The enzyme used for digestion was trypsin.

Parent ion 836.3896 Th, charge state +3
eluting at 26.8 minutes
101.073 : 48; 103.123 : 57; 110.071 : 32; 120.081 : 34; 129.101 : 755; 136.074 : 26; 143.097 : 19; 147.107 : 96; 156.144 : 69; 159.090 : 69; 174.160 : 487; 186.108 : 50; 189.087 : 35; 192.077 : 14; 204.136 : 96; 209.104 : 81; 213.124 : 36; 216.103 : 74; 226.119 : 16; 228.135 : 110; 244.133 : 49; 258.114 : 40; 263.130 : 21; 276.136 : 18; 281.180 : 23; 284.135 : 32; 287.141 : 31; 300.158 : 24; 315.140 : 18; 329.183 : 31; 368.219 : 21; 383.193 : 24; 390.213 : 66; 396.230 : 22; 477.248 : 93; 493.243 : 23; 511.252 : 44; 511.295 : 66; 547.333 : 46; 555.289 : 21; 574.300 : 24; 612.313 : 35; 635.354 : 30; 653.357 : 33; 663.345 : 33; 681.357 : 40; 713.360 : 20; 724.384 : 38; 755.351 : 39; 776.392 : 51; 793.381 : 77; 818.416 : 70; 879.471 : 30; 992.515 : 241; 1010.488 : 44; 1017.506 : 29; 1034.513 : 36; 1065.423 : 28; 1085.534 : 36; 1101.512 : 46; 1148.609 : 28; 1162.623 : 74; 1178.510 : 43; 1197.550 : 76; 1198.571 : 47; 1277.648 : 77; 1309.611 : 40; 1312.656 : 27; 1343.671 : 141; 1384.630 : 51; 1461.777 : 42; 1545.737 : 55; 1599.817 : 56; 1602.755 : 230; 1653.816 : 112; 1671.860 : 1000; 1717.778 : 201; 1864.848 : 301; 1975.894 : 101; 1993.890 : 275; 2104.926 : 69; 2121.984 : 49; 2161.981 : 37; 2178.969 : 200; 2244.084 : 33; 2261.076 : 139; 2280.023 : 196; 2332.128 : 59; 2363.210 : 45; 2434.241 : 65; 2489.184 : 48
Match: INTGQEFDGSDAGARPDEAVSWGK (99%)
Matched intensity: 40%
Cleavages seen: 12 of 23
Neutral mass: 2506.147 Da
Order not fixed by the main ion series: I1-N2, G4-Q5, S10-D11, A12-D17, E18-V20, G23-K24
Ions assigned:
m/z 120.081: immonium F
m/z 129.101: y1-H2O
m/z 159.090: immonium W
m/z 204.136: y2
m/z 228.135: b2
m/z 300.158: internal-EAV
m/z 329.183: b3
m/z 390.213: y3
m/z 477.248: y4
m/z 776.392: y7
m/z 1343.671: y13
m/z 1545.737: y15
m/z 1602.755: y16
m/z 1717.778: y17
m/z 1864.848: y18
m/z 1975.894: y19-H2O
m/z 1993.890: y19
m/z 2104.926: y20-NH3
m/z 2178.969: y21
m/z 2280.023: y22